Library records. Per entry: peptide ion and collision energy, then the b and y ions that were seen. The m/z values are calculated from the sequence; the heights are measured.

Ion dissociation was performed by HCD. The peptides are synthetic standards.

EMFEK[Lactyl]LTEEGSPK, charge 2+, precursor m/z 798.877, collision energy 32
147.1128 49 y1+
244.1656 95 y2+
261.0904 67 b2+
388.2191 18 y4+
517.2617 36 y5+
530.7797 10 y9++
595.3010 12 y10++
605.2708 16 b9++
646.3043 41 y6+
737.3174 5 b5+
747.3519 56 y7+
850.4015 13 b6+
860.4360 100 y8+
951.4492 3 b7+
1060.5521 86 y9+
1080.4918 18 b8+
1189.5947 26 y10+
1336.6631 25 y11+

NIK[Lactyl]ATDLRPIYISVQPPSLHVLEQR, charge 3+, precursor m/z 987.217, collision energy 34
175.1190 11 y1+
228.1343 10 b2+
303.1775 12 y2+
391.2194 4 y6++
428.2504 20 b3+
432.2201 2 y3+
499.2875 5 b4+
539.8038 11 y9++
541.3036 2 b9++
545.3042 8 y4+
588.3302 50 y10++
597.8457 2 b10++
600.3351 2 b5+
679.3774 5 b11++
779.4354 2 b13++
781.4315 11 y6+
894.5156 4 y7+
941.5253 1 b16++
981.5476 8 y8+
984.5472 8 b8+
1066.6024 2 y18++
1078.6003 32 y9+
1123.1444 9 y19++
1158.6392 8 b20++
1175.6531 100 y10+
1194.6841 6 b10+
1231.1818 3 y21++
1266.7003 8 y22++
1303.7117 12 y11+
1357.7474 12 b11+
1366.7583 7 y23++
1402.7802 4 y12+
1470.8315 4 b12+
1489.8121 4 y13+
1557.8635 8 b13+
1656.9319 6 b14+
1784.9905 11 b15+

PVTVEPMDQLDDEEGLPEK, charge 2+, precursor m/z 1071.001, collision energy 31
147.1128 23 y1+
197.1284 54 b2+
276.1554 4 y2+
298.1761 84 b3+
373.2082 100 y3+
397.2445 37 b4+
486.2922 3 y4+
526.2871 68 b5+
543.3137 19 y5+
623.3399 6 b6+
672.3563 7 y6+
754.3804 4 b7+
759.8351 2 y13++
801.3989 10 y7+
808.3615 24 y14++
869.4073 7 b8+
872.8828 3 y15++
916.4258 11 y8+
922.4169 1 y16++
997.4659 3 b9+
1031.4528 10 y9+
1110.5499 1 b10+
1144.5369 10 y10+
1272.5955 7 y11+
1387.6223 6 y12+
1469.6465 5 b13+
1518.6628 1 y13+
1615.7156 85 y14+
1655.7104 1 b15+
1744.7582 13 y15+
1768.7946 5 b16+
1843.8267 2 y16+
1944.8743 4 y17+

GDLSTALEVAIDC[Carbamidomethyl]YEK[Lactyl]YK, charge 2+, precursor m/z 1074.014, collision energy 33
147.1128 100 y1+
173.0557 27 b2+
286.1397 28 b3+
310.1761 36 y2+
510.2922 47 y3+
639.3348 48 y4+

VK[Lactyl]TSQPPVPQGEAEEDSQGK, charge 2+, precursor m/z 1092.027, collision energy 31
147.1128 2 y1+
204.1343 6 y2+
300.1918 70 b2+
332.1928 2 y3+
401.2395 21 b3+
419.2249 10 y4+
488.2715 7 b4+
534.2518 1 y5+
616.3301 30 b5+
637.7784 1 y12++
663.2944 4 y6+
696.3619 1 b13++
713.3828 6 b6+
735.8390 1 y14++
784.3654 52 y15++
792.3370 6 y7+
825.4045 1 b15++
909.5040 11 b8+
942.4345 3 y18++
992.4167 1 y9+
1134.6154 3 b10+
1191.6368 1 b11+
1274.5496 100 y12+
1567.7235 53 y15+
1764.8286 3 b16+
1782.8141 4 y17+
1883.8617 1 y18+

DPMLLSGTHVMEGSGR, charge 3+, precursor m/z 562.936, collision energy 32
175.1190 84 y1+
213.0870 43 b2+
344.1275 34 b3+
376.1939 30 y4+
436.7058 69 y8++
476.7315 42 b9++
505.2365 33 y5+
515.7404 16 y10++
526.2657 3 b10++
559.2564 74 y11++
570.2956 9 b5+
615.7984 91 y12++
636.2770 46 y6+
656.3073 8 b12++
672.3405 100 y13++
714.3491 11 b7+
728.3340 3 b14++
735.3454 38 y7+
737.8607 18 y14++
815.3968 23 b8+
973.4520 7 y9+
1051.5240 5 b10+
1117.5055 19 y11+

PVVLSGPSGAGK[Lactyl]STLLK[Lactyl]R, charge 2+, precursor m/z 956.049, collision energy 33
175.1190 16 y1+
197.1284 91 b2+
296.1969 90 b3+
375.2350 9 y2+
409.2809 17 b4+
488.3191 8 y3+
496.3130 9 b5+
553.3344 5 b6+
601.4032 6 y4+
679.8856 10 y12++
702.4509 5 y5+
708.3963 4 y13++
751.9123 4 y14++
789.4828 19 y6+
808.4543 2 y15++
865.4778 2 b10+
989.5990 5 y7+
1046.6205 36 y8+
1117.6576 11 y9+
1174.6790 22 y10+
1261.7111 9 y11+
1358.7638 78 y12+
1415.7853 92 y13+
1502.8173 100 y14+
1615.9014 45 y15+
1714.9697 15 y16+